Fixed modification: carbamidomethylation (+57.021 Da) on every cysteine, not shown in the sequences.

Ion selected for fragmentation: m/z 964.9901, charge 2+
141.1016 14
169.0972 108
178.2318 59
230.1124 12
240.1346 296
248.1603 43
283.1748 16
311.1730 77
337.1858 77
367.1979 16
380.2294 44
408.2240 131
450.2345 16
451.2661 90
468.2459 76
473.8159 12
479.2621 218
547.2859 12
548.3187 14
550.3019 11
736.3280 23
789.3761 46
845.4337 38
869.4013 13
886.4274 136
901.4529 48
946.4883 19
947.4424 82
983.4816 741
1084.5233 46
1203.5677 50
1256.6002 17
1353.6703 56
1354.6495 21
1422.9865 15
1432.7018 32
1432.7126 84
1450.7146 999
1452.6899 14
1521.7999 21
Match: PAAPAAPPTATPPPTNNDTK (high, 99%)
PTMs: none
Molecular formula: C84H133N23O29
Calculated mass: 1927.9640 Da
Error: +0.9 ppm
Matched intensity: 87%
Backbone bonds with an ion: 12 of 19
Observed mass: 1927.966 Da
Residues the ladder does not order: P1-A2, T9-A10, P14-D18, T19-K20
Matched peaks: y2 (248.1603), y7 (789.3761), y8 (886.4274), y9 (983.4816), y10 (1084.5233), y12 (1256.6002), y13 (1353.6703), y14 (1450.7146), y17^2+ (845.4337), b2 (169.0972), b3 (240.1346), b4 (337.1858), b5 (408.2240), b6 (479.2621), b11 (946.4883), y8-NH3 (869.4013), y14-H2O (1432.7018), a2 (141.1016), a5 (380.2294), a6 (451.2661), internal-AAPA (311.1730), internal-APPT (367.1979), internal-PPTAT (468.2459)

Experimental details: Organisms in this study: Spodoptera frugiperda and Trichoplusia ni. The sample: strain: High Five; material: cells; extract: tryptic peptides, high pH reversed-phase prefractionated; method: MaxQuant Andromeda peak list, HCD FTMS. Digest: trypsin. Charge deconvolution was applied to those fragments whose charge was readable.